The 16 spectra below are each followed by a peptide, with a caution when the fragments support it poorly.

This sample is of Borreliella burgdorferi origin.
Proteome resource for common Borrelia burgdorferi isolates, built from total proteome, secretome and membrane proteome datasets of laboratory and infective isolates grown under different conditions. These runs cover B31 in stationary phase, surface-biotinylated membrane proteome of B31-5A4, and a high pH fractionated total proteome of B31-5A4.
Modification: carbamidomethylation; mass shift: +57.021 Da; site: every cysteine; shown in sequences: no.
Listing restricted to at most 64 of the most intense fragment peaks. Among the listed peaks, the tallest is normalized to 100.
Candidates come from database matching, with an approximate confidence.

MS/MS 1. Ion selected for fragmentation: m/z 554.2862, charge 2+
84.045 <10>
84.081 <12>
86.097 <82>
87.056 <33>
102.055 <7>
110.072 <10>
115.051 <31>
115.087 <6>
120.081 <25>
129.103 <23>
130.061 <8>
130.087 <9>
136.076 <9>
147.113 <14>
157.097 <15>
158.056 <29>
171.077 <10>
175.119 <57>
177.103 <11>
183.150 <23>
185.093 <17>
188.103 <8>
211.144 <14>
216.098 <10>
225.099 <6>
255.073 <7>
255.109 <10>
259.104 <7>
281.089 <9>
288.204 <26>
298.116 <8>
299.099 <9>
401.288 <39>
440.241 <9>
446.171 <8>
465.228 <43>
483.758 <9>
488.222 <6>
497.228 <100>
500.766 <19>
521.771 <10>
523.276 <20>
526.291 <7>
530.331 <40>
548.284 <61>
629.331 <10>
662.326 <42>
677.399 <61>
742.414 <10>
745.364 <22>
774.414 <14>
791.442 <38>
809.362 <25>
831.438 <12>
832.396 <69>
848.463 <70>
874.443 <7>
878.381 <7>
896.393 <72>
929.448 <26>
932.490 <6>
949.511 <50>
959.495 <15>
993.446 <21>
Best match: no confident match

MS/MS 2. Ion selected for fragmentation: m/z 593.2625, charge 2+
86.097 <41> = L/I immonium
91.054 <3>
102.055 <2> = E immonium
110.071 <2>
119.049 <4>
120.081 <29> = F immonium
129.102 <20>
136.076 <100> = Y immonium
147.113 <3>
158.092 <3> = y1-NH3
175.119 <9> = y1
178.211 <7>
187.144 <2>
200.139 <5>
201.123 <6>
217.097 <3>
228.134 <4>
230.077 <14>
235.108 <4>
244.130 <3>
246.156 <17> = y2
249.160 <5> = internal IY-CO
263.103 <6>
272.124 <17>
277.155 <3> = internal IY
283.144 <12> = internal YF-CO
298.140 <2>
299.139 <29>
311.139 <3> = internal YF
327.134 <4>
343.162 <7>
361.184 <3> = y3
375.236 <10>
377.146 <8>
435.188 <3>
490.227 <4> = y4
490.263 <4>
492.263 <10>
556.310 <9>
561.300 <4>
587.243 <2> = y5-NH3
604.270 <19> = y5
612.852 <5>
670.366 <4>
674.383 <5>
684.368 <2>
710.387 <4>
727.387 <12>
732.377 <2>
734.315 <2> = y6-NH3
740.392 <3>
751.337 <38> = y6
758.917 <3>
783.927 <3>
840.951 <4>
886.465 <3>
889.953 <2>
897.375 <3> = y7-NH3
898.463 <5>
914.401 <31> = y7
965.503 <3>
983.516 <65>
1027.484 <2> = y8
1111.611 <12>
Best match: (+42.01)-DIYFNEDAR via the M+1 peak 0.99
Modified residues: acetylation on the N-terminus
Bonds covered: 8 of 8

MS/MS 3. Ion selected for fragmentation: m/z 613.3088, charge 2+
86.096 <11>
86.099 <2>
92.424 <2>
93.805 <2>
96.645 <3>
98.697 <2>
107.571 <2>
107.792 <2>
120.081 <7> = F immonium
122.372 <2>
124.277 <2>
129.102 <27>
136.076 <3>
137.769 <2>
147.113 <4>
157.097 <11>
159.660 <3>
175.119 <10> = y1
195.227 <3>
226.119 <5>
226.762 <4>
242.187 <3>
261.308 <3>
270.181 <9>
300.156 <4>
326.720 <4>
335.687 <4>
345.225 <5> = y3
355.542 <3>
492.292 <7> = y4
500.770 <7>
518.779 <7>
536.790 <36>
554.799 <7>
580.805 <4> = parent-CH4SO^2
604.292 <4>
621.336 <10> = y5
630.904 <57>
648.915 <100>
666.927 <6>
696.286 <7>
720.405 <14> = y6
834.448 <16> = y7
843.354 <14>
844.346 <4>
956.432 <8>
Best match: M(+15.99)DKNVEFAVR via the M+1 peak 0.99
Modified residues: oxidation on M1
Bonds covered: 6 of 9

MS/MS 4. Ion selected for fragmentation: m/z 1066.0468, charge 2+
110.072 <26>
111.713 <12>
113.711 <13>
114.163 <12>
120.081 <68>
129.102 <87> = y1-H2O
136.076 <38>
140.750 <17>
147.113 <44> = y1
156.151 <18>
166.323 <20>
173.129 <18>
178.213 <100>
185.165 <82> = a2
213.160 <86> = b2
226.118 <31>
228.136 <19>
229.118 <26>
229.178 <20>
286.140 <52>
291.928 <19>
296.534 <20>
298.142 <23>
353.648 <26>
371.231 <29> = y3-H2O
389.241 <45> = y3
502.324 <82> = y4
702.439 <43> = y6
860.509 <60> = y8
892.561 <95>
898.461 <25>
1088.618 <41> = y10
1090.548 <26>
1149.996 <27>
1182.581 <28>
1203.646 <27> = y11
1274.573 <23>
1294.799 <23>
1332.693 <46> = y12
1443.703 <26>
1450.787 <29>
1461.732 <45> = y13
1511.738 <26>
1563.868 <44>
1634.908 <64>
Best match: VIVNNEEEDDISASIIIEK via the M+1 peak 0.90
Modified residues: none
Bonds covered: 10 of 18

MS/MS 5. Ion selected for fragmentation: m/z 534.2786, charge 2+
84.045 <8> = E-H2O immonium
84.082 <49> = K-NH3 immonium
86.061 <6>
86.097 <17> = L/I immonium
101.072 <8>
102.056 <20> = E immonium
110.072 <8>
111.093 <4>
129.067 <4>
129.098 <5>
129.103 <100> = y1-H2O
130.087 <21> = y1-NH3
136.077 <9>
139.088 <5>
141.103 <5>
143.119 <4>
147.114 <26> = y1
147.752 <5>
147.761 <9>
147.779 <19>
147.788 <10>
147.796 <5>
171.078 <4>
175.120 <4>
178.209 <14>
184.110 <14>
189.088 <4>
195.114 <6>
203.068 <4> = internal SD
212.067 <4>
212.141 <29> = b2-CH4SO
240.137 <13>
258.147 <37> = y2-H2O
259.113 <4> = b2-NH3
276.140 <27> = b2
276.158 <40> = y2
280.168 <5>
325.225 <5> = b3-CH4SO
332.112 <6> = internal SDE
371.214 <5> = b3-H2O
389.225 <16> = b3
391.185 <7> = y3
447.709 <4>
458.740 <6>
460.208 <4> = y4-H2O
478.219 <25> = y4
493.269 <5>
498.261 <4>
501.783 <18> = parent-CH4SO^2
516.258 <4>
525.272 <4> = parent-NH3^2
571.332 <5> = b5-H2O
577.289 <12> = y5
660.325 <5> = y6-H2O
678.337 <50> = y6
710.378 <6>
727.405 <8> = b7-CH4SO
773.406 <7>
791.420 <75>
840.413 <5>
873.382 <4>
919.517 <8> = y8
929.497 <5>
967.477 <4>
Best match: M(+15.99)KLTVSDEK via the M+1 peak 0.99
Modified residues: oxidation on M1
Bonds covered: 8 of 8

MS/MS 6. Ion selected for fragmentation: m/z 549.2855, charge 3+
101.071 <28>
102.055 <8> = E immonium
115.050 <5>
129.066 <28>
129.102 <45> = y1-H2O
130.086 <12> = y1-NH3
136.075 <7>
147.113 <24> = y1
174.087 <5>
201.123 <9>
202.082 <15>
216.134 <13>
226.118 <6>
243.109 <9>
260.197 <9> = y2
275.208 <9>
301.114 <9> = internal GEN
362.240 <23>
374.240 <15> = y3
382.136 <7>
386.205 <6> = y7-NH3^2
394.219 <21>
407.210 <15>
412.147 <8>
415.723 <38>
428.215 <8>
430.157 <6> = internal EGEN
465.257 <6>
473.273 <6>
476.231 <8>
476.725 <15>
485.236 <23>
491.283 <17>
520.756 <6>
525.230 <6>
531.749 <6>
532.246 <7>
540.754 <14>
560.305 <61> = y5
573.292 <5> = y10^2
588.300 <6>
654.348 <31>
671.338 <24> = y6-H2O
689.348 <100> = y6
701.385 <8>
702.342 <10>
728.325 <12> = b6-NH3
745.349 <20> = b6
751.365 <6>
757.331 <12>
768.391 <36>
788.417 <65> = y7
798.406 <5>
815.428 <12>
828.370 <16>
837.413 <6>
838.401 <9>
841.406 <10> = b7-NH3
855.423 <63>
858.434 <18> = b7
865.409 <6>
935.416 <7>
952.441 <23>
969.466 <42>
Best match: (+42.01)-N(+0.98)KKSDEIVEGENLK 0.80; (+42.01)-NKKSDEIVEGENLK via the M+1 peak 0.10
A deamidated peptide is hard to tell from a heavier isotope of the unmodified one.

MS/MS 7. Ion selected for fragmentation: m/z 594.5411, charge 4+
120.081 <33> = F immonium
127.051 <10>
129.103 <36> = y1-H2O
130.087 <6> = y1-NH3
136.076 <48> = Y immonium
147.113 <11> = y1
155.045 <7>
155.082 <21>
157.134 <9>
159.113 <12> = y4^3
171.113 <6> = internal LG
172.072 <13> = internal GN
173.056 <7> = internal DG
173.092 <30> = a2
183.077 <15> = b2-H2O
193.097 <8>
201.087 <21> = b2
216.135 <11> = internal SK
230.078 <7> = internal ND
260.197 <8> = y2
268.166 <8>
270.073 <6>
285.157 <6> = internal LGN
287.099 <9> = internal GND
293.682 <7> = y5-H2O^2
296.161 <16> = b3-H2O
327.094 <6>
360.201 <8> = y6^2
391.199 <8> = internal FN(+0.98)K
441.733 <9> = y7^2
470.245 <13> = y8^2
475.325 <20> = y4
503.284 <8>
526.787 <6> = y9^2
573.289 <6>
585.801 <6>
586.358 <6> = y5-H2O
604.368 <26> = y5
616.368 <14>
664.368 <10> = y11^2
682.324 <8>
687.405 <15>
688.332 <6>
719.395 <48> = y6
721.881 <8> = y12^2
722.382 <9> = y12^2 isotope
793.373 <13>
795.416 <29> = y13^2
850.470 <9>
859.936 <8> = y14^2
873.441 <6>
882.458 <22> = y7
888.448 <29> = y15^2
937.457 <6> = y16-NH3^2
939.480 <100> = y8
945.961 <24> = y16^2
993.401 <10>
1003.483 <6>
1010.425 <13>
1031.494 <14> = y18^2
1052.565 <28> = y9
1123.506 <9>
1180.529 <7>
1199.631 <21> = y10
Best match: EALGNDGEFN(+0.98)KFLGYDESKIK 0.99
Modified residues: deamidation on N10
Bonds covered: 17 of 20

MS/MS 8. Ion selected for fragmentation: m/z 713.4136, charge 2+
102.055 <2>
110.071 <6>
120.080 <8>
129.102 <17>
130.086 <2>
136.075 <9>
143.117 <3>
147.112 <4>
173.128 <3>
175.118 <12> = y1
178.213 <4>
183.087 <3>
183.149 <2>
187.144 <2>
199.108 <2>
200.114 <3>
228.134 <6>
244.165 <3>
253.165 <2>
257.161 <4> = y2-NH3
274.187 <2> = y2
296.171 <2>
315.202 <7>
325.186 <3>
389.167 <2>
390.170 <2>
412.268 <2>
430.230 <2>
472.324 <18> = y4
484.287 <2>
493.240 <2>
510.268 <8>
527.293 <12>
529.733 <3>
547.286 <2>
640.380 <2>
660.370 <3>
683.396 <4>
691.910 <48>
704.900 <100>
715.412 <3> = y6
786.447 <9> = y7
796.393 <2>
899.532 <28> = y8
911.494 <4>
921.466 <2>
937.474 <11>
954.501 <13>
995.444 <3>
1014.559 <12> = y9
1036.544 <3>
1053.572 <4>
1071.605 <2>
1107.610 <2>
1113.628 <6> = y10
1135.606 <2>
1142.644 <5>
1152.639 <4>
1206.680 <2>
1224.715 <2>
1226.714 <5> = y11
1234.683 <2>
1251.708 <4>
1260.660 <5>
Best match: (+42.01)-RLVDIAQDVVVR via the M+1 peak 0.99
Modified residues: acetylation on the N-terminus
Bonds covered: 9 of 11

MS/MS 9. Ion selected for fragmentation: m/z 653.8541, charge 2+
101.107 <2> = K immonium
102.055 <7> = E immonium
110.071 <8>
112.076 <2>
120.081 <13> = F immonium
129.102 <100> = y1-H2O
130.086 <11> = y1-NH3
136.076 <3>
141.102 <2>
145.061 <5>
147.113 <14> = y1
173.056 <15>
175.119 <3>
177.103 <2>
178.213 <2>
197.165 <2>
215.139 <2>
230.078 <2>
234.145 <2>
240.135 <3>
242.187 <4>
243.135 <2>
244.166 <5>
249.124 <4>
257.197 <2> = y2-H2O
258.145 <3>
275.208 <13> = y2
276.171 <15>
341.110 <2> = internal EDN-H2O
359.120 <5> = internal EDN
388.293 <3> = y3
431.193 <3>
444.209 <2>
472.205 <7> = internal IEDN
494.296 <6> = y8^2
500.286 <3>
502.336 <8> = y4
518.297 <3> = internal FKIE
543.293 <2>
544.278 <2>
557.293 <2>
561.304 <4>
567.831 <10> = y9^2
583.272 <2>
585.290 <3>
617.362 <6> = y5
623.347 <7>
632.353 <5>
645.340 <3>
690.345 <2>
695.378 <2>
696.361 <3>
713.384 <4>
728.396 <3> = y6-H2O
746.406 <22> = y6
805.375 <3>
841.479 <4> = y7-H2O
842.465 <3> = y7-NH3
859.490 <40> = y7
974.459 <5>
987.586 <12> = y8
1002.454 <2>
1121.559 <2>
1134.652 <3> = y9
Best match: (+42.01)-EFKIEDNLKK via the M+1 peak 0.90
Modified residues: acetylation on the N-terminus
Bonds covered: 9 of 9

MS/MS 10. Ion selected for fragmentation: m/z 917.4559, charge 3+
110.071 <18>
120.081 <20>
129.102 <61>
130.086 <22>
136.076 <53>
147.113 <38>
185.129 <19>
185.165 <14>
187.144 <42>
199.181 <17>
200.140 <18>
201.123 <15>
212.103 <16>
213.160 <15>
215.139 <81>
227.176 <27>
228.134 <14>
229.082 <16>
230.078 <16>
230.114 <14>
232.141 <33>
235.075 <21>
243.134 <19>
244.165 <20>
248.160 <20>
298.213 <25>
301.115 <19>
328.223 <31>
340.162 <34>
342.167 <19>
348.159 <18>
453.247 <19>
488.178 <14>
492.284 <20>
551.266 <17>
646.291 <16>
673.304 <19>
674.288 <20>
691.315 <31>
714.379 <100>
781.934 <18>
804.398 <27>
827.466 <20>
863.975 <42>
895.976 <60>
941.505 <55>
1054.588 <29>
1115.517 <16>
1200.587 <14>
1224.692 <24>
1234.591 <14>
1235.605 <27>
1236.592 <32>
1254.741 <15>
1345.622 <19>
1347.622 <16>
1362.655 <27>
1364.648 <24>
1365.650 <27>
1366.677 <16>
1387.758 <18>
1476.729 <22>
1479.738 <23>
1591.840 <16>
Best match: not identified

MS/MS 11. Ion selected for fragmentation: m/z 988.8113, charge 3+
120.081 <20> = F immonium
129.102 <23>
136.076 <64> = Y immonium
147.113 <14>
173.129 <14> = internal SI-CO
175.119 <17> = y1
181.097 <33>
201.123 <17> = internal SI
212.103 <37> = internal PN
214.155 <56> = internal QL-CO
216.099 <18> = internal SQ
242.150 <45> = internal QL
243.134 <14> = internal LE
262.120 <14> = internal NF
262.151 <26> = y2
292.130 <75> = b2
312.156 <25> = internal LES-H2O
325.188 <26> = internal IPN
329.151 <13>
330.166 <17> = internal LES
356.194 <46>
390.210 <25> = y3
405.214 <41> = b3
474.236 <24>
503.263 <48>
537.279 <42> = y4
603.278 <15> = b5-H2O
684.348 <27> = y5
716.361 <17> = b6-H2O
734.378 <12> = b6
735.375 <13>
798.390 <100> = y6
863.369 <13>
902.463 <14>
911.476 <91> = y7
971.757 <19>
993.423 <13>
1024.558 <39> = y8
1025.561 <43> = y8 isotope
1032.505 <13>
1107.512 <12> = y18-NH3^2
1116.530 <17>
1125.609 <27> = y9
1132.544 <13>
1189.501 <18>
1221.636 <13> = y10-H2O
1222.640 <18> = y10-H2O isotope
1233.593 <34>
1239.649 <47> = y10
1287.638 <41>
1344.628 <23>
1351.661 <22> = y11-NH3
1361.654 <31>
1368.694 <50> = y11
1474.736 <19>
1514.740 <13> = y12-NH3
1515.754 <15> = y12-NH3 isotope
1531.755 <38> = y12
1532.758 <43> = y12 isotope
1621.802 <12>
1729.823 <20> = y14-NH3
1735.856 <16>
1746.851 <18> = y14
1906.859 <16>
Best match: YQLESIPNICSQYENTLINFFQSR 0.99
Modified residues: only the fixed ones
Bonds covered: 16 of 23

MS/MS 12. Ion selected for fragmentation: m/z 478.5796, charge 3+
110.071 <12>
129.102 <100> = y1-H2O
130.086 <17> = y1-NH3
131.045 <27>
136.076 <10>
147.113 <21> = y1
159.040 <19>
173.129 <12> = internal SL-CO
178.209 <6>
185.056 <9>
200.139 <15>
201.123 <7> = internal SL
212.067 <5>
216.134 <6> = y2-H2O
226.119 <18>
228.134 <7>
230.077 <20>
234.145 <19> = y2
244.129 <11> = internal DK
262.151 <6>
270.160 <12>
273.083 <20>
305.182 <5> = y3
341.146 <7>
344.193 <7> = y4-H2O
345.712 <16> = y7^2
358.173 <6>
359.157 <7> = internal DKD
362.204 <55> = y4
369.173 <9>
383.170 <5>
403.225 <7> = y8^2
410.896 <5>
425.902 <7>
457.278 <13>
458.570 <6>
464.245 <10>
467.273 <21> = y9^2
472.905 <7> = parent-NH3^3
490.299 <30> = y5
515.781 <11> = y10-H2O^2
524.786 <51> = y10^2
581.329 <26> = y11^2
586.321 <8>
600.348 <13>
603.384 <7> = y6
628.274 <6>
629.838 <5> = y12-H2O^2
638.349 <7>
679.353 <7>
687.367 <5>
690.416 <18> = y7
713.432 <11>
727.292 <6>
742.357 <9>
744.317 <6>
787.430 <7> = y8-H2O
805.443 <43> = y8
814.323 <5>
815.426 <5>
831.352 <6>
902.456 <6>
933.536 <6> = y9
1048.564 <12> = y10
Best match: (+42.01)-DN(+0.98)IDKDSLKGASK 0.55; (+42.01)-DNIDKDSLKGASK via the M+1 peak 0.30
A deamidated peptide is hard to tell from a heavier isotope of the unmodified one.

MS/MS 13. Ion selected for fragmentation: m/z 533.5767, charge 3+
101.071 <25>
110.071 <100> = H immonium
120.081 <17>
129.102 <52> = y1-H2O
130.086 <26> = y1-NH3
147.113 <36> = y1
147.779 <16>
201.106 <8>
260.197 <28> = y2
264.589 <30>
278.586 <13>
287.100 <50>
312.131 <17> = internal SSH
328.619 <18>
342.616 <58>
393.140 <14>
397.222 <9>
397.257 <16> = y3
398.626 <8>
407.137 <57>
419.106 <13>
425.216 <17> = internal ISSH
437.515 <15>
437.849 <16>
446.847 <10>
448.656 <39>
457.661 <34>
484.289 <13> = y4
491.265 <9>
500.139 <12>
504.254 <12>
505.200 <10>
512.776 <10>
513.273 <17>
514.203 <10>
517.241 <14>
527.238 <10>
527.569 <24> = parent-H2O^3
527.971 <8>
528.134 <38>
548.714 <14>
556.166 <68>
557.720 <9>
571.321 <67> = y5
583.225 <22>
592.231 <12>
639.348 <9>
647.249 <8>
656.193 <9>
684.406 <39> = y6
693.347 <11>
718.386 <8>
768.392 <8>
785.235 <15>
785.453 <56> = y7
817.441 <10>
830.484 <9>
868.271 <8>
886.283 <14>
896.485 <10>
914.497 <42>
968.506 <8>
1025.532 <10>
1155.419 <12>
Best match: (+42.01)-TN(+0.98)M(+15.99)T(+79.97)NLTISSHIK 0.65; (+42.01)-T(+79.97)N(+0.98)M(+15.99)TNLTISSHIK 0.20; (+42.01)-T(+79.97)NM(+15.99)TN(+0.98)LTISSHIK 0.15
Too few site-determining ions to place the modification firmly.

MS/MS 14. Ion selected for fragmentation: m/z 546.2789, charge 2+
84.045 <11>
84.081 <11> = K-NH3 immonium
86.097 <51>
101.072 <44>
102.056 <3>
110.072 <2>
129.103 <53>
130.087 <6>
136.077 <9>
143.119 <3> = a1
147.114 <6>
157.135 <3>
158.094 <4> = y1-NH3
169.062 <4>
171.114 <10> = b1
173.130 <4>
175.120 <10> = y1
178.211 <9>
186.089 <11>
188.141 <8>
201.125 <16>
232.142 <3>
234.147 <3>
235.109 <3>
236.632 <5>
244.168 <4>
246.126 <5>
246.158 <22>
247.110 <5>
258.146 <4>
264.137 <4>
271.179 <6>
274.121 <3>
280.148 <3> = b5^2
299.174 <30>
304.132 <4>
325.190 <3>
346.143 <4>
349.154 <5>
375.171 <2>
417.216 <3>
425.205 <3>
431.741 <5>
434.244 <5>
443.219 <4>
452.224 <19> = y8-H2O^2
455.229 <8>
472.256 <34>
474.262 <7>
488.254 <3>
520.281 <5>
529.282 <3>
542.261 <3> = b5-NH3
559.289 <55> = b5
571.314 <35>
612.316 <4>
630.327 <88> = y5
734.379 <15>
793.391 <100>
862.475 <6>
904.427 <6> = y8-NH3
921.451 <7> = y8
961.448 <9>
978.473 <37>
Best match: (+42.01)-KGFSPKN(+0.98)N(+0.98)R 0.90
Modified residues: acetylation on the N-terminus, deamidation on N7 and deamidation on N8
Bonds covered: 4 of 8

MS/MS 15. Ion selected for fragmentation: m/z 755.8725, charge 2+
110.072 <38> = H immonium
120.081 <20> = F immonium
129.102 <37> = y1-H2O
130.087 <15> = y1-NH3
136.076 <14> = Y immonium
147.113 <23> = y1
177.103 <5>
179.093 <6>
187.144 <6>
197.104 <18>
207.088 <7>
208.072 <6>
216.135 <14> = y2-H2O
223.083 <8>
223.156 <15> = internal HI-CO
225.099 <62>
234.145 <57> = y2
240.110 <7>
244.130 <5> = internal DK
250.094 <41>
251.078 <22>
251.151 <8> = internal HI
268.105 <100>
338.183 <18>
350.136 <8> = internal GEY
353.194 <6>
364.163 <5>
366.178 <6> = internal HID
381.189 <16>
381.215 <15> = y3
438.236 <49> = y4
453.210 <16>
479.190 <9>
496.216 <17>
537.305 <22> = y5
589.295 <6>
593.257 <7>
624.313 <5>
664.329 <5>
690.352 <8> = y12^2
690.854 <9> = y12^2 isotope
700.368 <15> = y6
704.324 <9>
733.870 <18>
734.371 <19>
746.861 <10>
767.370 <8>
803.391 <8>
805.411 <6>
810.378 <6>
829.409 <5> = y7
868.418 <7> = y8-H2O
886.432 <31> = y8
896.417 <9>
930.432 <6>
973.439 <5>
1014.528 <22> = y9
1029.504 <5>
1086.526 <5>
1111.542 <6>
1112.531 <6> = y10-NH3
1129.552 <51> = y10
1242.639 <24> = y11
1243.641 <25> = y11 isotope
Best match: (+42.01)-SHIDKGEYVGFSK via the M+2 peak 0.90
Modified residues: acetylation on the N-terminus
Bonds covered: 12 of 12

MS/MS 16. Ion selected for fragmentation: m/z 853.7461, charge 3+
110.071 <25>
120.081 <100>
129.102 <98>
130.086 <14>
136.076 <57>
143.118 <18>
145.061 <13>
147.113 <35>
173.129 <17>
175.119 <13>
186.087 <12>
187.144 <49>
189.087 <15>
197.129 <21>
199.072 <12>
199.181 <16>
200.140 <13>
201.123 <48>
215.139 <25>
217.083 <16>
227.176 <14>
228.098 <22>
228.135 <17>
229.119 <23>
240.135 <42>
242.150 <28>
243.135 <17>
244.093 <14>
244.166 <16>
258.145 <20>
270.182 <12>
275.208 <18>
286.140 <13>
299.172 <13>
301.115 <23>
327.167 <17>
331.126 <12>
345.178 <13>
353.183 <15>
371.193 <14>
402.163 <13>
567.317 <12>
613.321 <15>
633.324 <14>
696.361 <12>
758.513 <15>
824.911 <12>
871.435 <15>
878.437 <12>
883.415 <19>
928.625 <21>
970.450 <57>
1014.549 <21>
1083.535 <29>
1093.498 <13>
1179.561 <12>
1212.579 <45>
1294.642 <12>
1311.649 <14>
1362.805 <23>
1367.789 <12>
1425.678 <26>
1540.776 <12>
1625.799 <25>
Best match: unknown